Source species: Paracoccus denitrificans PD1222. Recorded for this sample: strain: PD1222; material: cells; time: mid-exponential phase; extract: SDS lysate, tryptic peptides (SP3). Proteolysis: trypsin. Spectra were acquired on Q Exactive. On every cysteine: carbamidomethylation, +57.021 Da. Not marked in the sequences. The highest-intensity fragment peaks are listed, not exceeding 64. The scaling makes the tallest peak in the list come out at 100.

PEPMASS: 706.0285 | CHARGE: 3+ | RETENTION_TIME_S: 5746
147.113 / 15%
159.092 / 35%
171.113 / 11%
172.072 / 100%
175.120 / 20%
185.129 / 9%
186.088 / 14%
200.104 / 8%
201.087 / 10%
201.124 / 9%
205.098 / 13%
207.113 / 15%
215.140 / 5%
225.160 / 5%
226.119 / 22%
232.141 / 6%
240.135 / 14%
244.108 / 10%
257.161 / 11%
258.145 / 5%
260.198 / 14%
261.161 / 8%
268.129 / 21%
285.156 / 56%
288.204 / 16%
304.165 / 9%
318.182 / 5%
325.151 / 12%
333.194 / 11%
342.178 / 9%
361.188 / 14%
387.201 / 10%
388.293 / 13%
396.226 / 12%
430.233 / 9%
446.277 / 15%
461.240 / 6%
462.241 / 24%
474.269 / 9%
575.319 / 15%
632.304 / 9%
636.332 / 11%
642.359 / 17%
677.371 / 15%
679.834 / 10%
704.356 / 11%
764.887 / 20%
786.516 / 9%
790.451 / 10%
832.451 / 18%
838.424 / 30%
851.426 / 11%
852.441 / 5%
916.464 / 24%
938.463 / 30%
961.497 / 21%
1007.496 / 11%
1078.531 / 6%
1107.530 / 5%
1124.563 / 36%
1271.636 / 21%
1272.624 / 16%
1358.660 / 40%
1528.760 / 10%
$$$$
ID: NGIGVFGLSFYENNTDKLK, probability 0.99
Mods: none; Formula: C96H146N24O30; Calculated mass: 2115.0637 Da; Cleavages seen: 13 of 18; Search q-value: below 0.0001; Taxon: Paracoccus denitrificans; Neutral mass: 2115.064 Da
Fragment ions: b2+ at 172.072, b3+ at 285.156, y11+ at 1358.660, y9+ at 1124.563, y14++ at 838.424, y16++ at 916.464, y10+ at 1271.636, y8+ at 961.497, b3-NH3+ at 268.129, y13++ at 764.887, y7+ at 832.451, y1+ at 147.113, internal-GLS-H2O at 240.135, internal-GVFG at 361.188, y2+ at 260.198, y3+ at 388.293, internal-FG at 205.098, b4-NH3+ at 325.151, a3+ at 257.161, internal-GI at 171.113, y11++ at 679.834, y13+ at 1528.760, internal-GVF at 304.165, internal-LS at 201.124, b4+ at 342.178, y9-NH3+ at 1107.530, internal-GLS at 258.145, internal-FGL at 318.182